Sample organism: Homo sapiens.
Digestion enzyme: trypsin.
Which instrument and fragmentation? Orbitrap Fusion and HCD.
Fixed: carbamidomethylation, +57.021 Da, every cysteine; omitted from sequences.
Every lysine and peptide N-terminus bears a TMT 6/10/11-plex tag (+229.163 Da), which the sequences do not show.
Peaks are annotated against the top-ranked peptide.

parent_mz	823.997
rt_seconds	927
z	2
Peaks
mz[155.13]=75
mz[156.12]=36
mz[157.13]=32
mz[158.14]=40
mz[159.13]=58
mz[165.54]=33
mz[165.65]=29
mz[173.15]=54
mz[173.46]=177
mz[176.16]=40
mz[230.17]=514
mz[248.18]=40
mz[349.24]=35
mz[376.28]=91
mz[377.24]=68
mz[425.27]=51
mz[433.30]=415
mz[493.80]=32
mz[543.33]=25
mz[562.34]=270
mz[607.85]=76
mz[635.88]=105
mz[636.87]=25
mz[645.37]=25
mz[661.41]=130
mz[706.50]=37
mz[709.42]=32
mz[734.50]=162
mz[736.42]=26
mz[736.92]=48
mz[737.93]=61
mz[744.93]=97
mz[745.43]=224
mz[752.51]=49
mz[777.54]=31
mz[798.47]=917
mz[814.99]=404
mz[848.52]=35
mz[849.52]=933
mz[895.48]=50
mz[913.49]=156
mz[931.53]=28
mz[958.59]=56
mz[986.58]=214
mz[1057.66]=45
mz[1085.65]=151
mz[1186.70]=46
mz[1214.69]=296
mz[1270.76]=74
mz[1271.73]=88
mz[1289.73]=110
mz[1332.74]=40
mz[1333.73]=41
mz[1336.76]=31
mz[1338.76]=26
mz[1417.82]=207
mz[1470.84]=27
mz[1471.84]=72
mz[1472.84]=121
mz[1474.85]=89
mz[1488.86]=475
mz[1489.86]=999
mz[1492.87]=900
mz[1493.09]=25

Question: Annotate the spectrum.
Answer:
ion	m/z
intact tag	230.17
a1	349.24
y1	376.28
b1	377.24
y2	433.30
b4++	493.80
b5++	543.33
y3	562.34
b6++	607.85
y7++	635.88
y4	661.41
a2	706.50
internal KDHV	709.42
b2	734.50
y5	798.47
precursor-H2O++	814.99
b3	849.52
y6-H2O	895.48
y6	913.49
a4	958.59
b4	986.58
a5	1057.66
b5	1085.65
a6	1186.70
b6	1214.69
y7	1270.76

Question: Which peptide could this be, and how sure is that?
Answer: FKDHVEGK
Certainty: 0.99

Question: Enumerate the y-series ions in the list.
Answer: y1, y2, y3, y4, y5, y6 and y7.

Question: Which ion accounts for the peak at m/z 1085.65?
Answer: For m/z 1085.65, the assignment is b5: the first 5 residues (FKDHV), charge 1+.

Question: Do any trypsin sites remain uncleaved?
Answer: Total missed: 1 (after K2).

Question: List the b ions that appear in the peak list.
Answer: b1, b2, b3, b4, b5 and b6.